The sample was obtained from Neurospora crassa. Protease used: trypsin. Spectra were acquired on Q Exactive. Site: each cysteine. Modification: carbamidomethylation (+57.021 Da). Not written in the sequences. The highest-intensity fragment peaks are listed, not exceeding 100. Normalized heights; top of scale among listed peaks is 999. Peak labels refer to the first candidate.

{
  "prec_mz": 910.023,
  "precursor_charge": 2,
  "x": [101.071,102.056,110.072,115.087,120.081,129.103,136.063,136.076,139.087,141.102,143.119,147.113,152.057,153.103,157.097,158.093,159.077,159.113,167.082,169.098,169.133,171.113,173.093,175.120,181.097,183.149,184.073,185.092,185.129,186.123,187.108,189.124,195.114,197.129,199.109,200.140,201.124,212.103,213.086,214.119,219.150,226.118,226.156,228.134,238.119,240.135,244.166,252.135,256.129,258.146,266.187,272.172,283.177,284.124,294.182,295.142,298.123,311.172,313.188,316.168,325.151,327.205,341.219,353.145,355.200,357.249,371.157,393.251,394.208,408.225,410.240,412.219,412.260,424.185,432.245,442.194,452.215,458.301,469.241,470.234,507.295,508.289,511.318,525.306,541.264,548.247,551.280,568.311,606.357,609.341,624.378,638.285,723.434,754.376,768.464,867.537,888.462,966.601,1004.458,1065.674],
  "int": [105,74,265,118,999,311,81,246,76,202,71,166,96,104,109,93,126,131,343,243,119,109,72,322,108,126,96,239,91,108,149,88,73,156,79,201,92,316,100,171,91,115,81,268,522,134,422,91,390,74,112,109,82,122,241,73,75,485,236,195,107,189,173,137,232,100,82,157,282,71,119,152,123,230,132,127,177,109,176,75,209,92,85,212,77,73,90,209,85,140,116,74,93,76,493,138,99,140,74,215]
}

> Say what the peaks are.
147.113 is y1+ | 244.166 is y2+ | 357.249 is y3+ | 458.301 is y4+ | 768.464 is y7+ | 867.537 is y8+ | 966.601 is y9+ | 1065.674 is y10+ | 284.124 is b3+ | 371.157 is b4+ | 442.194 is b5+ | 541.264 is b6+ | 754.376 is b8+ | 129.103 is y1-H2O+ | 226.156 is y2-H2O+ | 353.145 is b4-H2O+ | 424.185 is b5-H2O+ | 638.285 is b7-NH3+ | 159.077 is a2+ | 256.129 is a3+

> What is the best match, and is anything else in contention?
DAPSAVNVVVVPNVTLPK (confident, 99%)